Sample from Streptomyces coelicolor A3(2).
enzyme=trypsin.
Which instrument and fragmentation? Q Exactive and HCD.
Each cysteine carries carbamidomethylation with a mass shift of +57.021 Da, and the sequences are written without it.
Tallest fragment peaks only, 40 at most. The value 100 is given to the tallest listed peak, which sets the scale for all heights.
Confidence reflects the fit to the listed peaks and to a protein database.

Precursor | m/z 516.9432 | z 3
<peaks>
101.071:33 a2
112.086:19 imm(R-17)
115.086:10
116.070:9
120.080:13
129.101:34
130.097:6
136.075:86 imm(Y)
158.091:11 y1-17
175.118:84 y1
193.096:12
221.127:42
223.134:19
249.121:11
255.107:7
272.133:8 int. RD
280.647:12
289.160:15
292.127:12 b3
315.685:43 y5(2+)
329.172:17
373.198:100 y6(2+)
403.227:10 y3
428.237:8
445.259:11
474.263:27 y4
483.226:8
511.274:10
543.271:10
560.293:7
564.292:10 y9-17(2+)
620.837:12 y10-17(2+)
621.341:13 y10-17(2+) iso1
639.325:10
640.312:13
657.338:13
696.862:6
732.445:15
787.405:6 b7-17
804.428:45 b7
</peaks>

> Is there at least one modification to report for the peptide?
No, none.

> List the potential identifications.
{"AGYLKRDDRAVER": "confident, 99%"}

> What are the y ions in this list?
y1, y3, y4, y5 and y6.